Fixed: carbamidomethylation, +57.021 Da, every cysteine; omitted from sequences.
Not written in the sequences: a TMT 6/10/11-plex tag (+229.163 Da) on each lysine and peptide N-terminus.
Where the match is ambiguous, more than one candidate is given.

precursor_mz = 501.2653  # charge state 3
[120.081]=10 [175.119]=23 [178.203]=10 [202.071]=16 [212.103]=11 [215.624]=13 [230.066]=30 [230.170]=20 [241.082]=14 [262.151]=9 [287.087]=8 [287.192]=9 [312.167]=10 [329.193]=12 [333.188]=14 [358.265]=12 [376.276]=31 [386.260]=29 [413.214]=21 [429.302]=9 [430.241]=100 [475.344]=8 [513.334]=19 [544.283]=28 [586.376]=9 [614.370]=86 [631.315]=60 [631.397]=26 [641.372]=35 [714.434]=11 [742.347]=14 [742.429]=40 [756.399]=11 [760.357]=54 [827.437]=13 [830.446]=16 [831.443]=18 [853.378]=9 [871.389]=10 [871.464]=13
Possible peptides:
1. GVDLQESNPASR (99%)
Elemental formula: C59[13C]4H105N18[15N]O23
Precursor mass error: +0.4 ppm
Bonds covered: 10 of 11
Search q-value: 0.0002
From protein: Ras-related protein Rab-5C (Rab5c, P35278)
Residues: 199-210
Species: Mus musculus
Precursor neutral mass: 1500.774 Da
Residues whose order the peaks leave open: D3-L4
Fragment matches: y_1 175.119; y_2 262.151; y_3 333.188; y_4 430.241; y_4^2+ 215.624; y_5 544.283; y_6 631.315; y_7 760.357; b_1 287.192; b_2 386.260; b_4 614.370; b_5 742.429; b_6 871.464; y_4-NH3 413.214; y_7-H2O 742.347; y_8-NH3 871.389; a_2 358.265; a_4 586.376; a_5 714.434; internal NP 212.103; tag ion 230.170

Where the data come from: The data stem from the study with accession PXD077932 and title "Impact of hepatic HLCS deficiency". The analysed material came from Mus musculus. Liver lysed in 8 M urea/TEAB, digested with LysC and trypsin, TMT 10-plex labelled, basic pH reverse-phase fractionation into 24 fractions, each run 2 h on Easy nLC 1200 with Orbitrap Fusion Lumos, HCD MS2. Sample details: run type: fraction series; material: liver; genotype: Hlcs floxed; time: 24 h fasted; tmt mix: eGFP-injected control and iCre-injected Hlcs liver knockout; fraction: 24. Digestion: trypsin. For these measurements the instrument was Orbitrap Fusion Lumos and fragmentation was done by HCD.